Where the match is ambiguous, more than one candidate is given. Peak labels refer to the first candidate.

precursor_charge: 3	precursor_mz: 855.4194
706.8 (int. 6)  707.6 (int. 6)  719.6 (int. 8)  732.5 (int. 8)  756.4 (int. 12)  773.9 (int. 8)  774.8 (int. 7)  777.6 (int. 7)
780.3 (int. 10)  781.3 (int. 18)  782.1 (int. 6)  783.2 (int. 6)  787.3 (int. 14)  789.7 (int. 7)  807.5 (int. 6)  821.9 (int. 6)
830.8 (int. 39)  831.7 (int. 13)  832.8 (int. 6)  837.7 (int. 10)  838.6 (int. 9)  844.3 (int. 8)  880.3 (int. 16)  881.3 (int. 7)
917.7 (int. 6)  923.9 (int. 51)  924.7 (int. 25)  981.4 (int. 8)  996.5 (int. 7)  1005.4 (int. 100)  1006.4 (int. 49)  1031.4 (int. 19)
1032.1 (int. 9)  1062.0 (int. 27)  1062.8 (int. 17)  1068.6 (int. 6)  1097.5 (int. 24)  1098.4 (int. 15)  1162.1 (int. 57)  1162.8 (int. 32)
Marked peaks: 732.5 y6; 1031.4 y8 +WL; 787.3 y12(2+); 830.8 y13(2+) +S; 880.3 y14(2+) +V; 923.9 y15(2+) +S; 1005.4 y16(2+) +Y; 1062.0 y17(2+) +L; 1097.5 y18(2+) +A; 981.4 b16(2+)
Rank 1: LEEALYSVSFEQHWLQAQTER (confidence 0.99)
Modifications: none
Molecular formula: C115H170N30O37
Error: +0.8 ppm
Intensity explained: 44%
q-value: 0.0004
Observed mass: 2563.236 Da
Residues the ladder does not order: L1-E3, F10-H13, W14-L15, A17-R21

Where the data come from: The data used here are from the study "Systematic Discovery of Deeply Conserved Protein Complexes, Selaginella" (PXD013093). In terms of species, the sample is from Selaginella moellendorffii. Experimental condition: run type: fraction series; material: green tissue; extract: native protein extract, size exclusion chromatography; fraction: SEC fraction 06. The protease here was trypsin. MS instrument: Orbitrap Fusion Lumos. The fragment scans are low resolution (about ±0.5 m/z).